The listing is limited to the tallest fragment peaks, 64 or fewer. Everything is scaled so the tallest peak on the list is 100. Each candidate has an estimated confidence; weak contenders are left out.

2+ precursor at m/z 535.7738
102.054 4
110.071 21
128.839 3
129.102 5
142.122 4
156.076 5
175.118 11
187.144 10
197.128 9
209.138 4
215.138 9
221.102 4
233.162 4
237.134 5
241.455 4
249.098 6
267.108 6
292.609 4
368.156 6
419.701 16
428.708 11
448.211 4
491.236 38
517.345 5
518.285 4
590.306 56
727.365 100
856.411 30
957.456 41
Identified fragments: {"175.118": "y1", "491.236": "y4", "590.306": "y5", "727.365": "y6", "856.411": "y7", "428.708": "y7^2", "957.456": "y8", "215.138": "b2", "419.701": "y7-H2O^2", "197.128": "b2-H2O", "187.144": "a2", "209.138": "int. HV-CO", "237.134": "int. HV", "249.098": "int. EH-H2O", "267.108": "int. EH", "368.156": "int. TEH", "102.054": "imm. E", "110.071": "imm. H"}
Top candidate: LTEHVNAMR (high)
Modifications: none; Molecular formula: C44H75N15O14S; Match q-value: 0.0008; Neutral mass: 1069.533 Da; Order not fixed by the main ion series: N6-M8

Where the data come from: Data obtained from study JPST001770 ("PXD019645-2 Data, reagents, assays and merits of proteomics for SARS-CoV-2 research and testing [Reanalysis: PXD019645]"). The proteins were cleaved with trypsin. The mass spectrometer used for acquisition was Orbitrap Fusion Lumos.